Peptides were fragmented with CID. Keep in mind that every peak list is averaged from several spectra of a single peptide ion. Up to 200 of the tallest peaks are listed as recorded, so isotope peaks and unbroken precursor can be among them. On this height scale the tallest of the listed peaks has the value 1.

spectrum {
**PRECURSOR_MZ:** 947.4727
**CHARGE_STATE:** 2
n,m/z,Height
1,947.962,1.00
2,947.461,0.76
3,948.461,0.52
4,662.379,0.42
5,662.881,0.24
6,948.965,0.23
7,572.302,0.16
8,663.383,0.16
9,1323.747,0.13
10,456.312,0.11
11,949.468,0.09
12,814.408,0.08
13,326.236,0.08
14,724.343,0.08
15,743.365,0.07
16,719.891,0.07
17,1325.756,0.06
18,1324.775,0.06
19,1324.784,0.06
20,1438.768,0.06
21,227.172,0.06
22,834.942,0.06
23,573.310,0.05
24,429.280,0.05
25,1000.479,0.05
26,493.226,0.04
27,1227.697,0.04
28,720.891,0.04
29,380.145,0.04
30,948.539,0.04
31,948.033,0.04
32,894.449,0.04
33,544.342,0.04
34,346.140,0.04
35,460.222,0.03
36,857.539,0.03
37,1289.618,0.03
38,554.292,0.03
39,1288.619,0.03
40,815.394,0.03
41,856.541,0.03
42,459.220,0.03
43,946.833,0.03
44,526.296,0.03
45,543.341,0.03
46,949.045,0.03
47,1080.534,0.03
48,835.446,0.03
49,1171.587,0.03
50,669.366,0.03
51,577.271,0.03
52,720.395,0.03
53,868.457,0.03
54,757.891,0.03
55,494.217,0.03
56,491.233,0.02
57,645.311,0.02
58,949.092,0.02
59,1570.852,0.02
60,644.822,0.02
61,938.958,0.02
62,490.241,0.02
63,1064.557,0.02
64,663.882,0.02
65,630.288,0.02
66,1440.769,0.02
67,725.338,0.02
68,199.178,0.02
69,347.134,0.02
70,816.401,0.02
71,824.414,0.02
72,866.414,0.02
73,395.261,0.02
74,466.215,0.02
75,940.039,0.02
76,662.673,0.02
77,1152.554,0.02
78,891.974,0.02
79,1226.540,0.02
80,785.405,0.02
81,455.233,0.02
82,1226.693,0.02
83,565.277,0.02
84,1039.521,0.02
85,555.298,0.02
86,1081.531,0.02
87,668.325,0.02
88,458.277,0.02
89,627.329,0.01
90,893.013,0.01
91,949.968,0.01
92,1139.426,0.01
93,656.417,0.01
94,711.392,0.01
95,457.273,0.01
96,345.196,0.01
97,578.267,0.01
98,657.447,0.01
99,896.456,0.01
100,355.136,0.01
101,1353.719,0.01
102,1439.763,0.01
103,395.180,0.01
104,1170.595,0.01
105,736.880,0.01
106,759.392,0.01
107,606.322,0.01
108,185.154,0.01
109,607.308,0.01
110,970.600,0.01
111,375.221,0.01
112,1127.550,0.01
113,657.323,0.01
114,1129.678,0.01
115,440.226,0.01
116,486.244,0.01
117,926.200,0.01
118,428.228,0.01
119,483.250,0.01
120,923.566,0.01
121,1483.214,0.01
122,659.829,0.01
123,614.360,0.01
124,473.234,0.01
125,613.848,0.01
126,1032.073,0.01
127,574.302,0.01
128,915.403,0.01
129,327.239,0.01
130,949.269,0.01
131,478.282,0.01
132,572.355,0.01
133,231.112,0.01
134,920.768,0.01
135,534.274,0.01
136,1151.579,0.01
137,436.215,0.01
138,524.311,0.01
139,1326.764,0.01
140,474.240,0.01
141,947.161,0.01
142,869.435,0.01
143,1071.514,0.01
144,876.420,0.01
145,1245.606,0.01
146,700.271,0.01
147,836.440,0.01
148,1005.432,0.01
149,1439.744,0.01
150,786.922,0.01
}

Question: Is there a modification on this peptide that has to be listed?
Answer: No modification to report.

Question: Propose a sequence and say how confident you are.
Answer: TYDLLHAWAVFSDLDK [99%]

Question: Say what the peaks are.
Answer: 375.22 y3; 380.15 b3; 395.18 internal HAW; 428.23 internal AWAV; 466.22 internal HAWA; 473.23 y4-NH3; 490.24 y4; 493.23 b4; 577.27 y5; 578.27 y5 M+1; 606.32 b5; 644.82 y11^2+; 724.34 y6; 725.34 y6 M+1; 743.37 b6; 757.89 y13^2+; 814.41 b7; 815.39 y14^2+; 876.42 y8-H2O; 894.45 y8; 938.96 precursor-NH3^2+; 947.46 precursor^2+; 947.96 precursor^2+ M+1; 948.46 precursor^2+ M+2; 948.97 precursor^2+ M+3; 1000.48 b8; 1071.51 b9; 1080.53 y9; 1081.53 y9 M+1; 1151.58 y10; 1152.55 b10-H2O; 1170.60 b10; 1288.62 y11; 1289.62 y11 M+1

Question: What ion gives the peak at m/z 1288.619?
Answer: Peak at m/z 1288.619, assigned y11: the last 11 residues (HAWAVFSDLDK), charge 1+.

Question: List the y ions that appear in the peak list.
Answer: y3, y4, y5, y6, y8, y9, y10, y11, y13 and y14.

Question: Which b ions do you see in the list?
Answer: b3, b4, b5, b6, b7, b8, b9 and b10.